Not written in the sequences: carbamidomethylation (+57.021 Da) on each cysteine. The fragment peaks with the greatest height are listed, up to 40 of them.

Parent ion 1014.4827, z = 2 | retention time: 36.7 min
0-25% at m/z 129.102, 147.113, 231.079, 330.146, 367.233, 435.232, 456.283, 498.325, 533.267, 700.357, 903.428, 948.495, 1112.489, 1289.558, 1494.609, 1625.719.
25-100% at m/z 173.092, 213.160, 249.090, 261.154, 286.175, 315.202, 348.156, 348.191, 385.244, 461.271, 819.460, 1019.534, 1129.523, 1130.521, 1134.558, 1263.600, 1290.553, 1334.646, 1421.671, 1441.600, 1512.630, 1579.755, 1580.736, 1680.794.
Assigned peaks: 147.113 (y1 +K) | 261.154 (y2 +N) | 348.191 (y3 +S) | 461.271 (y4 +L) | 819.460 (y8) | 948.495 (y9 +E) | 1019.534 (y10 +A) | 1134.558 (y11 +D) | 1263.600 (y12 +E) | 1334.646 (y13 +A) | 1421.671 (y14 +S) | 1579.755 (y16 +GT) | 249.090 (b2 +M[+15.9949]T) | 348.156 (b3 +V) | 1680.794 (b17) | 129.102 (y1-H2O) | 231.079 (b2-H2O) | 330.146 (b3-H2O) | 213.160 (VL internal)
Proposed peptides:
1. M[+15.9949]TVTGTSAEDAEGTTVLSNK [probable, 90%]
Mods: oxidation on M1
Formula: C81H138N22O36S
Calculated monoisotopic mass: 2026.9365 Da
Matched intensity: 45%
Bonds covered: 14 of 19
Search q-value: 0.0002
Taxon: Stylophora pistillata
Measured neutral mass: 2026.951 Da
Residues whose order the peaks leave open: M1-T2, G5-T6, G13-V16

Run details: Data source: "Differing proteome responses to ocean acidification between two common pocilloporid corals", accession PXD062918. Sample: Stylophora pistillata. The sample: material: whole body tissue; treatment: seawater pCO2 ~480 ppm (control); time: 62 days; medium: seawater at 28 C; method: Q Exactive HF, label-free. Enzyme used for proteolysis: trypsin. The method of fragmentation was HCD.